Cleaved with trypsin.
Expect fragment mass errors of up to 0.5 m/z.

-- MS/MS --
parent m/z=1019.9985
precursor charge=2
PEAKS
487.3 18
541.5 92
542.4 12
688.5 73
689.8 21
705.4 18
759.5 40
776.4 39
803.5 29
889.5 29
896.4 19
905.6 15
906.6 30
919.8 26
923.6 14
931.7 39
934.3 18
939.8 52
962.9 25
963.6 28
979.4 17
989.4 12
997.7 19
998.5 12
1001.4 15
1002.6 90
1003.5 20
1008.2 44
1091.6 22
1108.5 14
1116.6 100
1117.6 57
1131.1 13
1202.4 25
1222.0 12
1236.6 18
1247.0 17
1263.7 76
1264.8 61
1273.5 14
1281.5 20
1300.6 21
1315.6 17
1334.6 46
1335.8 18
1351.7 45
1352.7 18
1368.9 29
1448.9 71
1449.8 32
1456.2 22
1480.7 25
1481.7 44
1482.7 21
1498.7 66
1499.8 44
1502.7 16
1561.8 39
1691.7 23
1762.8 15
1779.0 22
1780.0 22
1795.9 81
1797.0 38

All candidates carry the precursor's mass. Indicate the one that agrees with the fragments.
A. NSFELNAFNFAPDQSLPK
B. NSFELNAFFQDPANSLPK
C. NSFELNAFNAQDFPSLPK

C.

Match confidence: almost certain
Interpreted peaks: 541.5 -> y5, 542.4 -> y5 isotope, 688.5 -> y6, 705.4 -> b6, 759.5 -> b7-NH3, 776.4 -> b7, 803.5 -> y7, 905.6 -> b8-H2O, 919.8 -> y16++, 923.6 -> b8, 931.7 -> y8, 1002.6 -> y9, 1003.5 -> y9 isotope, 1091.6 -> b10-NH3, 1108.5 -> b10, 1116.6 -> y10, 1117.6 -> y10 isotope, 1236.6 -> b11, 1263.7 -> y11, 1264.8 -> y11 isotope, 1351.7 -> b12, 1352.7 -> b12 isotope, 1448.9 -> y13, 1449.8 -> y13 isotope, 1480.7 -> b13-H2O, 1481.7 -> b13-NH3, 1482.7 -> b13-NH3 isotope, 1498.7 -> b13, 1499.8 -> b13 isotope, 1561.8 -> y14, 1779.0 -> b16-NH3, 1780.0 -> b16-NH3 isotope, 1795.9 -> b16, 1797.0 -> b16 isotope